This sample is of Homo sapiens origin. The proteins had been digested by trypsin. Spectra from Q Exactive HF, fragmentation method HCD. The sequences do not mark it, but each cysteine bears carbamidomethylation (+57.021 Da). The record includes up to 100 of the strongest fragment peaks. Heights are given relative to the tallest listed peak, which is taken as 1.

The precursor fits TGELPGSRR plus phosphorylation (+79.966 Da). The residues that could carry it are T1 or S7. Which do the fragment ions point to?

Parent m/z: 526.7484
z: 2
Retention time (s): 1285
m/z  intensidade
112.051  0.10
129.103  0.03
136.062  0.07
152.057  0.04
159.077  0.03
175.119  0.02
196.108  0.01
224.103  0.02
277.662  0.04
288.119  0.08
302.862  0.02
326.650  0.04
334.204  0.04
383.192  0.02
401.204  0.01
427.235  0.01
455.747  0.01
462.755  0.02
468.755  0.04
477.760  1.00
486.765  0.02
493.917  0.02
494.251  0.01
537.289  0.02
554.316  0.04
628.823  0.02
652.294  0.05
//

What is seen for b3 at 288.119, y5(2+) at 326.650 and y5 at 652.294 fits S7 and does not fit T1. The modification sits at S7, so the peptide is TGELPGS[+79.9663]RR.

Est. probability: 99%
Fragment matches: 159.077 b2; 175.119 y1; 277.662 y5-98(2+); 288.119 b3; 326.650 y5(2+); 334.204 y6-98(2+); 383.192 y6(2+); 401.204 b4; 427.235 y8-98(2+); 477.760 precursor-98(2+); 554.316 y5-98; 652.294 y5